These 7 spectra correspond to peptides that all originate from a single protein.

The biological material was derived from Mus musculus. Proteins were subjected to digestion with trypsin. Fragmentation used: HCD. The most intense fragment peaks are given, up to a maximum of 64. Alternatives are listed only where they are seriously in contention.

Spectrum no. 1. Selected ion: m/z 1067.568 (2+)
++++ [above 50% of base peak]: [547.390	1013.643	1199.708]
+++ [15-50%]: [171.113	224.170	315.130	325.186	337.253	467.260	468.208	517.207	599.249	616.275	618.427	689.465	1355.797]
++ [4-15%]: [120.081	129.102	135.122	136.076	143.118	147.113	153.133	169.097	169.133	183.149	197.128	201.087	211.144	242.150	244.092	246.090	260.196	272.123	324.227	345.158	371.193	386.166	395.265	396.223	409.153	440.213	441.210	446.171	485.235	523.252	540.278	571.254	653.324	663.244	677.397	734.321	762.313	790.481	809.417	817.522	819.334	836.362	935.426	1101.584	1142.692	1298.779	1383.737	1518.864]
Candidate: VAAENMYGVGEPVQAAPIIAK(+6.02)
Estimated confidence: almost certain, 99%
Explained peaks: 547.390 is y5; 1199.708 is y12; 1013.643 is y10; 1355.797 is y14; 618.427 is y6; 468.208 is b5-NH3; 337.253 is y3; 325.186 is PVQ internal; 467.260 is PVQAA internal; 689.465 is y7; 315.130 is AEN internal; 224.170 is y2; 599.249 is b6-NH3; 171.113 is b2; 616.275 is b6; 1518.864 is y15; 211.144 is PI internal; 242.150 is b3; 396.223 is PVQA internal; 395.265 is APII internal; 136.076 is immonium Y; 485.235 is b5; 246.090 is NM internal; 819.334 is b8-NH3; 324.227 is PII internal; 201.087 is AE internal; 183.149 is PI-CO internal; 817.522 is y8; 153.133 is y1; 1142.692 is y11; 135.122 is y1-H2O; 1298.779 is y13; 836.362 is b8; 371.193 is b4; 143.118 is a2; 197.128 is PV internal; 244.092 is EN internal; 272.123 is AAE internal; 446.171 is AENM internal; 169.097 is AP internal; 762.313 is b7-NH3; 386.166 is AAEN internal; 409.153 is NMY internal; 169.133 is PV-CO internal; 935.426 is b9

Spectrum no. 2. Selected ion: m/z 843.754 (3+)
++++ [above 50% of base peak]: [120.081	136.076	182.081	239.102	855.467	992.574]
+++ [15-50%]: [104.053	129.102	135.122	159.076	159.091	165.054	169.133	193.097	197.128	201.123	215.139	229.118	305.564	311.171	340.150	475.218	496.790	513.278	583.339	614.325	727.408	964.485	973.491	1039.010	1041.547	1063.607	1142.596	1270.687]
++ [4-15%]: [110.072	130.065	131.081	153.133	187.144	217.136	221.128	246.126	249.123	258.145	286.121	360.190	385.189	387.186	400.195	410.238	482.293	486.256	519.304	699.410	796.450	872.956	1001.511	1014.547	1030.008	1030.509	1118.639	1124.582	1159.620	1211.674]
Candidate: RNEITLQWTKPVYDGGSMITGY
Estimated confidence: almost certain, 99%
Explained peaks: 182.081 is y1; 855.467 is b7; 136.076 is immonium Y; 239.102 is y2; 340.150 is y3; 964.485 is b17-H2O 2+; 104.053 is immonium M; 159.076 is TG internal; 727.408 is b6; 1142.596 is b9; 169.133 is PV-CO internal; 1041.547 is b8; 159.091 is immonium W; 197.128 is PV internal; 215.139 is IT internal; 973.491 is b17 2+; 475.218 is PVYD internal; 614.325 is b5; 1270.687 is b10; 513.278 is b4; 1039.010 is b18 2+; 1030.509 is b18-H2O 2+ isotope; 872.956 is b14 2+; 400.195 is b3; 131.081 is TG-CO internal; 187.144 is IT-CO internal; 1124.582 is b9-H2O; 360.190 is PVY internal; 1030.008 is b18-H2O 2+; 699.410 is a6

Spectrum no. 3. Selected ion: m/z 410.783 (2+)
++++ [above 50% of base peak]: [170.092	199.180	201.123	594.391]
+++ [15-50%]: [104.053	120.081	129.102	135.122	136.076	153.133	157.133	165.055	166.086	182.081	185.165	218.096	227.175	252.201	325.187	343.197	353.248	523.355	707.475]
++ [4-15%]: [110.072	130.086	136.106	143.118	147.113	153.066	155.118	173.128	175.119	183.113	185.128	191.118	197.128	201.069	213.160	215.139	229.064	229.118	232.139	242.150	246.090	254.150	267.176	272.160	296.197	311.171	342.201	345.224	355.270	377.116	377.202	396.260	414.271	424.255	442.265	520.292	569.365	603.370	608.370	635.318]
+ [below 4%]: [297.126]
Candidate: LLAGITVK(+6.02)
Estimated confidence: almost certain, 99%
Explained peaks: 199.180 is a2; 594.391 is y6; 227.175 is b2; 353.248 is y3; 153.133 is y1; 707.475 is y7; 135.122 is y1-H2O; 523.355 is y5; 252.201 is y2; 343.197 is AGIT internal; 242.150 is LAG internal; 136.106 is y1-NH3; 254.150 is GIT-H2O internal; 272.160 is GIT internal; 569.365 is b6

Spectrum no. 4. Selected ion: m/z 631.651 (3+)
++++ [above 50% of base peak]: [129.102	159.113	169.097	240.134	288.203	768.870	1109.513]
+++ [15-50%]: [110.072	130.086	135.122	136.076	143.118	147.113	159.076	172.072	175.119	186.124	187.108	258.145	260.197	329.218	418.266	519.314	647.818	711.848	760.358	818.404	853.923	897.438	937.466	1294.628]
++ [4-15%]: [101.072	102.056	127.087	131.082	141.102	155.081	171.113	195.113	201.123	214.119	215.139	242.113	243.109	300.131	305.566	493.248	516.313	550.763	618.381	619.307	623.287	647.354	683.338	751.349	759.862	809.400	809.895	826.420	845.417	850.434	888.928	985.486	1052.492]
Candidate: VSAVNGAGKGDSCEVTGTIK
Estimated confidence: almost certain, 99%
Explained peaks: 240.134 is b3-H2O; 768.870 is y16 2+; 169.097 is b2-H2O; 129.102 is y1-H2O; 159.113 is a2; 1109.513 is y11; 187.108 is b2; 897.438 is y19 2+; 147.113 is y1; 258.145 is b3; 711.848 is y15 2+; 519.314 is y5; 143.118 is AV-CO internal; 186.124 is GK internal; 818.404 is y17 2+; 853.923 is y18 2+; 159.076 is SA internal; 260.197 is y2; 760.358 is y16-NH3 2+; 418.266 is y4; 937.466 is y9; 172.072 is NG internal; 1294.628 is y13; 130.086 is y1-NH3; 647.818 is y13 2+; 618.381 is y6; 243.109 is NGA internal; 214.119 is VN internal; 683.338 is y14 2+; 215.139 is TI internal; 619.307 is y12 2+; 888.928 is y19-NH3 2+; 1052.492 is y10; 171.113 is AV internal; 131.082 is SA-CO internal; 759.862 is y16-H2O 2+; 850.434 is y8; 201.123 is y4-NH3 2+; 809.895 is y17-NH3 2+; 102.056 is immonium E; 845.417 is y18-NH3 2+; 300.131 is NGAG internal; 809.400 is y17-H2O 2+

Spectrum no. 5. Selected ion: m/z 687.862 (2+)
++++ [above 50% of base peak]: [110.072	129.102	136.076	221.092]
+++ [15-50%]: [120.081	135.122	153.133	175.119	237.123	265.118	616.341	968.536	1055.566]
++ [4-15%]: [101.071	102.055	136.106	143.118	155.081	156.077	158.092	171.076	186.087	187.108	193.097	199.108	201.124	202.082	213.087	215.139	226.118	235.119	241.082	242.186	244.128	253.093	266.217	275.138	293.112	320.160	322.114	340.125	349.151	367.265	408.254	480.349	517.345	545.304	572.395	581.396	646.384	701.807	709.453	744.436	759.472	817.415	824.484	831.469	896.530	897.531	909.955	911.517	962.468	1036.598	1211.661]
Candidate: YGVSGSDQTLTIK(+6.02)
Estimated confidence: almost certain, 99%
Explained peaks: 136.076 is immonium Y; 221.092 is b2; 1055.566 is y10; 135.122 is y1-H2O; 968.536 is y9; 153.133 is y1; 367.265 is y3; 101.071 is immonium Q; 193.097 is a2; 136.106 is y1-NH3; 226.118 is GVS-H2O internal; 320.160 is b3; 1211.661 is y12; 911.517 is y8; 266.217 is y2; 581.396 is y5; 709.453 is y6; 480.349 is y4; 244.128 is GVS internal; 824.484 is y7

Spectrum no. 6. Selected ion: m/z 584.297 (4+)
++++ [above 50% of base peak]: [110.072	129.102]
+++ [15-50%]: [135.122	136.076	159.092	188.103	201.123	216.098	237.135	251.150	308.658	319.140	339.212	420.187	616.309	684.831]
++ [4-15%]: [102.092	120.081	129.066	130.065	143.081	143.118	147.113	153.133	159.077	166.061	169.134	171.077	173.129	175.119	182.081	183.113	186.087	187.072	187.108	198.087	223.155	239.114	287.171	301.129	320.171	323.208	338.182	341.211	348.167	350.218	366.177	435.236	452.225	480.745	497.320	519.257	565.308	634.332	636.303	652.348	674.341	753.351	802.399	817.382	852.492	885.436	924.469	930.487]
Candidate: NTVHLSWKPPKNDGGSPVTHY
Estimated confidence: almost certain, 99%
Explained peaks: 110.072 is immonium H; 308.658 is y5 2+; 319.140 is y2; 616.309 is y5; 684.831 is y13 2+; 159.092 is immonium W; 420.187 is y3; 136.076 is immonium Y; 216.098 is b2; 251.150 is HL internal; 188.103 is a2; 237.135 is VH internal; 201.123 is TV internal; 239.114 is TH internal; 452.225 is b4; 182.081 is y1; 323.208 is KPP internal; 519.257 is y4; 338.182 is TVH internal; 223.155 is HL-CO internal; 173.129 is TV-CO internal; 350.218 is VHL internal; 636.303 is y12 2+; 565.308 is b5; 435.236 is PVTH internal; 817.382 is y8; 183.113 is TV-H2O internal; 198.087 is b2-H2O; 320.171 is TVH-H2O internal; 287.171 is a3; 885.436 is y16 2+; 634.332 is b6-H2O; 301.129 is y2-H2O

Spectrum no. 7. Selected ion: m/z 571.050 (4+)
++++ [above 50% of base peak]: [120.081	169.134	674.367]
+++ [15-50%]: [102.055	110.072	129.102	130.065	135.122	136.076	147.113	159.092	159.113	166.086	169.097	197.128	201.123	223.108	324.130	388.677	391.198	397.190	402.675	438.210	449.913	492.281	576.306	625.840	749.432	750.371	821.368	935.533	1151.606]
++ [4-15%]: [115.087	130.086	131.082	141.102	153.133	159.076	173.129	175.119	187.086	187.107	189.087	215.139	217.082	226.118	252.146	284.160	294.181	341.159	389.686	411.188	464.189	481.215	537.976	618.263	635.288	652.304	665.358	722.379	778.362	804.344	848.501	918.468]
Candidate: DAHR(+0.98)PGWLPVSESVTRPTFK
Estimated confidence: highly likely, 90%
Explained peaks: 169.134 is PV-CO internal; 674.367 is y12 2+; 120.081 is immonium F; 1151.606 is y10; 197.128 is PV internal; 576.306 is y10 2+; 129.102 is y1-H2O; 159.092 is immonium W; 110.072 is immonium H; 625.840 is y11 2+; 449.913 is y12 3+; 492.281 is y4; 749.432 is y6; 935.533 is y8; 102.055 is immonium E; 821.368 is b7; 147.113 is y1; 324.130 is b3; 169.097 is VS-H2O internal; 201.123 is VT internal; 402.675 is b7-NH3 2+; 159.113 is VS-CO internal; 481.215 is b4; 173.129 is VT-CO internal; 284.160 is PVS internal; 130.086 is y1-NH3; 294.181 is y2; 217.082 is SE internal; 159.076 is a2; 464.189 is b4-NH3; 848.501 is y7; 411.188 is b7 2+; 341.159 is PGW internal; 635.288 is b6; 804.344 is b7-NH3; 187.107 is VS internal; 618.263 is b6-NH3; 189.087 is SE-CO internal; 665.358 is y12-H2O 2+

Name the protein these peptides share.
Titin (Ttn, A2ASS6).